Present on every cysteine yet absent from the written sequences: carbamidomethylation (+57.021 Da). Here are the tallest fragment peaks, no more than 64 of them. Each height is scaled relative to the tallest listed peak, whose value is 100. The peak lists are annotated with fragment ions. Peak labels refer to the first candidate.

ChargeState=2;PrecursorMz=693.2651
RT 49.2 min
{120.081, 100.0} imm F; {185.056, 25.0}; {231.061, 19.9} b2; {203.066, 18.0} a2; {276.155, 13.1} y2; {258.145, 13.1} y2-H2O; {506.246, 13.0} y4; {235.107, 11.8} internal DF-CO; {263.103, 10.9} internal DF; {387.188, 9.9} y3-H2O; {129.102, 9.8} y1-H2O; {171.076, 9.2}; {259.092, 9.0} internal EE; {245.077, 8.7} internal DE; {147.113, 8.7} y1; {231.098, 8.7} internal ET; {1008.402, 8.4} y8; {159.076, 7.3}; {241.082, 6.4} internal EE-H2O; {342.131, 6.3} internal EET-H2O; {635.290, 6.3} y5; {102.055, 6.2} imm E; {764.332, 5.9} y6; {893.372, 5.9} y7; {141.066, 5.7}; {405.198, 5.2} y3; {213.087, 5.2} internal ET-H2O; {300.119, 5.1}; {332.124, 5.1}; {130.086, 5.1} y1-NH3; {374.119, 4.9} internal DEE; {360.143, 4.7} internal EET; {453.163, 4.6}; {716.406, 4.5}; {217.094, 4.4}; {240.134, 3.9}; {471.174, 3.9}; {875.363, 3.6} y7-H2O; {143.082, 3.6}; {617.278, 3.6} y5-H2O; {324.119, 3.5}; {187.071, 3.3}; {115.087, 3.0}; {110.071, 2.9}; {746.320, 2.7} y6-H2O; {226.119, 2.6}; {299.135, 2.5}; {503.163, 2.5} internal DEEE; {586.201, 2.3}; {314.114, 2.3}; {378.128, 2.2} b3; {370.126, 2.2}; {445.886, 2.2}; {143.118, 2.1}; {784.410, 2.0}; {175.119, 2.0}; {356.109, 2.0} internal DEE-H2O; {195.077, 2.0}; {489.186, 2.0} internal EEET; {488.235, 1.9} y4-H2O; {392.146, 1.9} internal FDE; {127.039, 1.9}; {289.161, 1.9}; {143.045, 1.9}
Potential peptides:
  DDFDEEETEEK [0.99]
Theoretical neutral mass: 1384.5154 Da
Cleavages seen: 9 of 10
Termini: one end was not made by the enzyme

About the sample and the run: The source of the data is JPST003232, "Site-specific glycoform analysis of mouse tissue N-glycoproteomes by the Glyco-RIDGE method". Sample origin: Mus musculus. Sample details: material: spleen. For digestion, trypsin was used. The experiment used LTQ Orbitrap Velos as its mass spectrometer.